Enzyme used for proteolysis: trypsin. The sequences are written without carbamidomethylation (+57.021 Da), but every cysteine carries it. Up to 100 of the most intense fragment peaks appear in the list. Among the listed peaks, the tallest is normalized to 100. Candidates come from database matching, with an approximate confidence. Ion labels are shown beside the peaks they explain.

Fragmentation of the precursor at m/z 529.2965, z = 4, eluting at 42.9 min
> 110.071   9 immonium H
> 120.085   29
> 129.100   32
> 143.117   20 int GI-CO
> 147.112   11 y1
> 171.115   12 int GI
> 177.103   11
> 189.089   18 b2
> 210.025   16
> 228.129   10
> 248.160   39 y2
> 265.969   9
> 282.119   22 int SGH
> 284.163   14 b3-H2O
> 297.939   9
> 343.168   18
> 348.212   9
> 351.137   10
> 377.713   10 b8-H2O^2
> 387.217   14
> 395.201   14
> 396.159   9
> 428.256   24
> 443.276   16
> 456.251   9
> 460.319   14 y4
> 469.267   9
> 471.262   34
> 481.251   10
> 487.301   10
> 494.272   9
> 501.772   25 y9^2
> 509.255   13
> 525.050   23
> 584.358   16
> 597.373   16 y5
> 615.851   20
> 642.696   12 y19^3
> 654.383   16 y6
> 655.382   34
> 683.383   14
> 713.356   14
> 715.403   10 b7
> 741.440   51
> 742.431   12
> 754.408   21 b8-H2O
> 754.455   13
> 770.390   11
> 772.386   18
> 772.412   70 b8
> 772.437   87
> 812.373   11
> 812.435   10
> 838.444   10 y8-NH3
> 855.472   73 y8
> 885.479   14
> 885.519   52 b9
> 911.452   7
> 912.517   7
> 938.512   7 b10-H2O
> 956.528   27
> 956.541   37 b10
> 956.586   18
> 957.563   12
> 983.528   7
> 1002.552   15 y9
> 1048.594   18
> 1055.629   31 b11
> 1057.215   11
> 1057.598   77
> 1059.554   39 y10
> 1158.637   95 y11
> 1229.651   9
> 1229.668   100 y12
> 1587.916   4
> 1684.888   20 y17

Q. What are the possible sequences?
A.
1. STIKPSTGIAVGFNSGHIVTK	very strong

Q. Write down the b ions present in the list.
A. b2, b7, b8, b9, b10 and b11.

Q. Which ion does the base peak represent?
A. It is y12 at m/z 1229.668: the last 12 residues (AVGFNSGHIVTK), charge 1+.

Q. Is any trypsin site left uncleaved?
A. There are none.